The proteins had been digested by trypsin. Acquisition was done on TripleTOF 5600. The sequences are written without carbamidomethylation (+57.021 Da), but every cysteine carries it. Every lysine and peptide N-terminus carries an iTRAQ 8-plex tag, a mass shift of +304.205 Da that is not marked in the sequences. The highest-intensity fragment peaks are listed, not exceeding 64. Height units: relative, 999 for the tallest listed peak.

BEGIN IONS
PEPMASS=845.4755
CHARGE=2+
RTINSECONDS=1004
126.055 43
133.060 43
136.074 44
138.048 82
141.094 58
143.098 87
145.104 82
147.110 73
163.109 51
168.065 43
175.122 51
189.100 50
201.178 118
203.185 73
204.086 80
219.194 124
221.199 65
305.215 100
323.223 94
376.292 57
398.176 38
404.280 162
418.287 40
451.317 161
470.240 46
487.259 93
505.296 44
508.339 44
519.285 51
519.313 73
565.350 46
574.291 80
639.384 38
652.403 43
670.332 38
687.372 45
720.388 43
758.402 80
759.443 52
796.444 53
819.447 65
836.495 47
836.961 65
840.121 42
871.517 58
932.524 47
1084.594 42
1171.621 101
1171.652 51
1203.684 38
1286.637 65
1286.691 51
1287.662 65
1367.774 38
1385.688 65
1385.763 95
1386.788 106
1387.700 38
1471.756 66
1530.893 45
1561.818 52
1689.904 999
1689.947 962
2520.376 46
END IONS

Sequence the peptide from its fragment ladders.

From precursor m/z 845.4755 and charge 2+, the neutral mass comes to 1688.936 Da.

y fragments, read from the C-terminus, starting with one water and one proton (19.018):
y1 175.122: +156.104 = R
y 487.259: +312.137 = a gap, left open
y 574.291: +87.032 = S
y 687.372: +113.081 = L/I
y 758.402: +71.030 = A
y 1084.594: +326.192 = a gap, left open
Remaining mass between the last y ion and MH+: 605.35 = a gap, left open

b series, read from the N-terminus, beginning at a proton (1.007):
b1 404.280: +403.273 = V with the terminal +304.21
b2 519.313: +115.033 = D
b4 720.388: +201.075 = a mass that would fit N + S
b5 819.447: +99.059 = V
b6 932.524: +113.077 = L/I
b 1203.684: +271.160 = a gap, left open

Across the two ladders, b 519.313 to the complement of y 1084.594: 87.04 = S
Across the two ladders, b 720.388 to the complement of y 1084.594: 114.03 = N

Sequence with mass gaps: VDSNVLALS[312.137]R. Mass does not tell L from I, so L stands for either.

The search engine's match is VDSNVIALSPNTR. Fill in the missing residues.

312.137 Da is PNT, whose residues add up to 312.143.
Whole peptide: calculated 1688.936 Da, measured 1688.936.

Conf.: 99%
Annotation:
| m/z | ion |
|---|---|
| 175.122 | y1 |
| 376.292 | a1 |
| 404.280 | b1 |
| 470.240 | y4-NH3 |
| 487.259 | y4 |
| 519.313 | b2 |
| 574.291 | y5 |
| 687.372 | y6 |
| 720.388 | b4 |
| 758.402 | y7 |
| 819.447 | b5 |
| 836.961 | parent-NH3++ |
| 932.524 | b6 |
| 1084.594 | y10 |
| 1171.652 | y11 |
| 1203.684 | b9 |
| 1286.691 | y12 |
| 1689.947 | parent |